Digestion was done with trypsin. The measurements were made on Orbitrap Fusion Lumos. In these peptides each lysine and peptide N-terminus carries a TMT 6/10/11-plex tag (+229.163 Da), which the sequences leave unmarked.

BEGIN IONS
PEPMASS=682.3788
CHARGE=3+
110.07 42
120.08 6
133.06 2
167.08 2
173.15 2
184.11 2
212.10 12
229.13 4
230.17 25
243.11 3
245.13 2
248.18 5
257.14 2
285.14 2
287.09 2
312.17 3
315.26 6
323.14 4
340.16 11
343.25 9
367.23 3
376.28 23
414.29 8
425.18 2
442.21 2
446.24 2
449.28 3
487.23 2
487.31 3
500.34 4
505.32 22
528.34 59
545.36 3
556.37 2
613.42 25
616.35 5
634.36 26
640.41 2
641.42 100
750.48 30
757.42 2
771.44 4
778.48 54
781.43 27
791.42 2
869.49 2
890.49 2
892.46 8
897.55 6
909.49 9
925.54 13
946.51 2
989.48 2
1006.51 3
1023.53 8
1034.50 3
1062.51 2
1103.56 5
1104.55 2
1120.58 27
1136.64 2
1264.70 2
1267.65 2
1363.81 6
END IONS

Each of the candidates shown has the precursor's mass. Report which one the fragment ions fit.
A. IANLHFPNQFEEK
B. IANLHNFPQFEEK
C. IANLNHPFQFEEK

A fits best. Matching b and y ions: 16 for A, 13 for B and 11 for C.

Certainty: confident, 99%
Fragment annotation:
  110.07 immonium H
  120.08 immonium F
  184.11 internal PN-CO
  212.10 internal PN
  230.17 intact tag
  243.11 internal NQ
  245.13 internal FP
  257.14 internal HF-CO
  285.14 internal HF
  315.26 a1
  340.16 internal PNQ
  343.25 b1
  376.28 y1
  414.29 b2
  446.24 y5-H2O²⁺
  487.23 internal FPNQ
  487.31 y2-H2O
  500.34 a3
  505.32 y2
  528.34 b3
  613.42 a4
  616.35 y3-H2O
  634.36 y3
  641.42 b4
  750.48 a5
  778.48 b5
  781.43 y4
  892.46 y5-NH3
  897.55 a6
  909.49 y5
  925.54 b6
  1006.51 y6-NH3
  1023.53 y6
  1103.56 y7-NH3
  1120.58 y7
  1136.64 b8
  1264.70 b9
  1267.65 y8